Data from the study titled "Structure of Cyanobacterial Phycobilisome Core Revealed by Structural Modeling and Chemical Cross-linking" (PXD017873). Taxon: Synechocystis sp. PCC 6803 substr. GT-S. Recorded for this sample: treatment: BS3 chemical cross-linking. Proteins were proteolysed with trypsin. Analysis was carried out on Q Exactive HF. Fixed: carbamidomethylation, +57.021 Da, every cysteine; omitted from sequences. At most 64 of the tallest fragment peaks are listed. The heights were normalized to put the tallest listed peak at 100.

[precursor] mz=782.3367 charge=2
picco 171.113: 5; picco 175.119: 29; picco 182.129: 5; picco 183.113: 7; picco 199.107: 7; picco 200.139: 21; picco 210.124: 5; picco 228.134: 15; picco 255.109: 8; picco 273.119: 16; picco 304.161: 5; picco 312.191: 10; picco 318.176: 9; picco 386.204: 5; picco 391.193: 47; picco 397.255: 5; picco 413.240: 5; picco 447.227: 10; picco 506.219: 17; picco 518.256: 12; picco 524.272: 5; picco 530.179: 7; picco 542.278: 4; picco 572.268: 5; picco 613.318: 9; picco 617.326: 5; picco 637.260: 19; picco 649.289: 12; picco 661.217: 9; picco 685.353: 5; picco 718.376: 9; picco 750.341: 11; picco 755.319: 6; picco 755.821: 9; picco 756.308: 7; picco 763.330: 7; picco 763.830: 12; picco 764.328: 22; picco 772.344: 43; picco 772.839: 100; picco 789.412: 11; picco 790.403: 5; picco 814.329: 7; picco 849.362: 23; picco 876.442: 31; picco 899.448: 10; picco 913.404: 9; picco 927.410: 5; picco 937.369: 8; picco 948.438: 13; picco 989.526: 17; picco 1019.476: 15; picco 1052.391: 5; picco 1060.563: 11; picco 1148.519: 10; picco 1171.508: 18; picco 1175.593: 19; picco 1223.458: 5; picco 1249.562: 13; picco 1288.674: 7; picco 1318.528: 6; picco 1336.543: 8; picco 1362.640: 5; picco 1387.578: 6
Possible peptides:
1) QVLGNDYIMDSER with an aluminium ion in place of three protons (+23.958 Da) (unlocalised) 0.90
Neutral mass: 1562.659 Da
Annotated peaks:
picco 171.113: 5 = n/a; picco 175.119: 29 = y1; picco 182.129: 5 = n/a; picco 183.113: 7 = n/a; picco 199.107: 7 = n/a; picco 200.139: 21 = a2; picco 210.124: 5 = b2-H2O; picco 228.134: 15 = b2; picco 255.109: 8 = n/a; picco 273.119: 16 = n/a; picco 304.161: 5 = y2; picco 312.191: 10 = n/a; picco 318.176: 9 = n/a; picco 386.204: 5 = n/a; picco 391.193: 47 = y3; picco 397.255: 5 = n/a; picco 413.240: 5 = n/a; picco 447.227: 10 = n/a; picco 506.219: 17 = y4; picco 518.256: 12 = n/a; picco 524.272: 5 = n/a; picco 530.179: 7 = int. ND[+23.9581]YI; picco 542.278: 4 = n/a; picco 572.268: 5 = n/a; picco 613.318: 9 = n/a; picco 617.326: 5 = n/a; picco 637.260: 19 = y5; picco 649.289: 12 = n/a; picco 661.217: 9 = n/a; picco 685.353: 5 = n/a; picco 718.376: 9 = n/a; picco 750.341: 11 = y6; picco 755.319: 6 = n/a; picco 755.821: 9 = n/a; picco 756.308: 7 = n/a; picco 763.330: 7 = n/a; picco 763.830: 12 = n/a; picco 764.328: 22 = n/a; picco 772.344: 43 = n/a; picco 772.839: 100 = n/a; picco 789.412: 11 = n/a; picco 790.403: 5 = n/a; picco 814.329: 7 = b7; picco 849.362: 23 = n/a; picco 876.442: 31 = n/a; picco 899.448: 10 = n/a; picco 913.404: 9 = y7; picco 927.410: 5 = b8; picco 937.369: 8 = n/a; picco 948.438: 13 = n/a; picco 989.526: 17 = n/a; picco 1019.476: 15 = n/a; picco 1052.391: 5 = y8; picco 1060.563: 11 = n/a; picco 1148.519: 10 = n/a; picco 1171.508: 18 = n/a; picco 1175.593: 19 = n/a; picco 1223.458: 5 = y10; picco 1249.562: 13 = n/a; picco 1288.674: 7 = n/a; picco 1318.528: 6 = y11-H2O; picco 1336.543: 8 = y11; picco 1362.640: 5 = n/a; picco 1387.578: 6 = n/a